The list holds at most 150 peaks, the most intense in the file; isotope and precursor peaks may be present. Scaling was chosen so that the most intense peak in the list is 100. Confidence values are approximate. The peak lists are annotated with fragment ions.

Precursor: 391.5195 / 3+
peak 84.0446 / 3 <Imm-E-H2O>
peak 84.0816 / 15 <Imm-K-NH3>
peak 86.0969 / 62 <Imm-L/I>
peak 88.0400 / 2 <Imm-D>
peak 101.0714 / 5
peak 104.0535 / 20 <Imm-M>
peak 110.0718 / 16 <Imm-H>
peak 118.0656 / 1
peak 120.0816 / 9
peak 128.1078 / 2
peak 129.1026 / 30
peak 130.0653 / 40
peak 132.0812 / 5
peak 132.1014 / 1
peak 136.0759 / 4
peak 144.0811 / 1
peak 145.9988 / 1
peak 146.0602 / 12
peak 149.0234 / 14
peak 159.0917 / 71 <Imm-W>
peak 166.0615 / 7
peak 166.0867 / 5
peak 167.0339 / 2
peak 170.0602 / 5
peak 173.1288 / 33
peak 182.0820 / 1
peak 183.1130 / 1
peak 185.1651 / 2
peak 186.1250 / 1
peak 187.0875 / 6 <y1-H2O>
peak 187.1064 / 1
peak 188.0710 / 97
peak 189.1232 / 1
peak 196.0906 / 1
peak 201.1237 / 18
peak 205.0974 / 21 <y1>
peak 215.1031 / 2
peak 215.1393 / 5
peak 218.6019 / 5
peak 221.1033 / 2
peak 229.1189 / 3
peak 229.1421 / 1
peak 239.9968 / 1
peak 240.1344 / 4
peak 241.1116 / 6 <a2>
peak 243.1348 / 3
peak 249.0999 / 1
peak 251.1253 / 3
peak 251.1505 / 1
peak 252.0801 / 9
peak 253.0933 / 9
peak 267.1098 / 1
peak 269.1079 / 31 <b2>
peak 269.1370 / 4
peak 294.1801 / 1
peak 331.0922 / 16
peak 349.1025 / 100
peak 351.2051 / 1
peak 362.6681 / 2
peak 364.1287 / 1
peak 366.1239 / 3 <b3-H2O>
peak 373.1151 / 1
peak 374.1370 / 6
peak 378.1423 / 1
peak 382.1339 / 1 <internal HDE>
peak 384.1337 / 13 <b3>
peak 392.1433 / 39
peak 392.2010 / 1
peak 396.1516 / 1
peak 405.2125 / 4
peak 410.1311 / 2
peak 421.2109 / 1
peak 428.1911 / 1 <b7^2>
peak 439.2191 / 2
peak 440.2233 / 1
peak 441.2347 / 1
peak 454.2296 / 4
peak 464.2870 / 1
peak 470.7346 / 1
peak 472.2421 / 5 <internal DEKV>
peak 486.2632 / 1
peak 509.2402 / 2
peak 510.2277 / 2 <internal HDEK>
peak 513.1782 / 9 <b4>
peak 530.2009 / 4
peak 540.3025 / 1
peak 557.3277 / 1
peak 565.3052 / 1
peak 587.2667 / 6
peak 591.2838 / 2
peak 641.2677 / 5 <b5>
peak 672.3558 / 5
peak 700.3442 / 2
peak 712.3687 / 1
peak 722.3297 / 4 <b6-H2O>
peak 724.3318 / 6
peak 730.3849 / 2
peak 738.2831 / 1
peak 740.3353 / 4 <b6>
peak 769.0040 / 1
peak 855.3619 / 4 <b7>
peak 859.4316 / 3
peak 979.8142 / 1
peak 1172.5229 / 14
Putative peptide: MHDEKVDLW (very strong)
Modifications: none
Calculated monoisotopic mass: 1171.5332 Da
Precursor mass error: +3.0 ppm
Cleavages seen: 7 of 8
Organism: Homo sapiens
Likely also present: TVIEEHLGKF (3+, m/z 391.55): 166.0867 [y1], 201.1237 [b2], 294.1801 [y2], 351.2051 [y3], 464.2870 [y4], 730.3849 [y6], 859.4316 [y7]

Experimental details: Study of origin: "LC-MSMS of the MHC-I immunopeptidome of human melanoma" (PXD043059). Sample from Homo sapiens. Conditions of this sample: extract: MHC class I immunoprecipitated peptides. No protease was used to prepare these peptides. Recorded on orbitrap.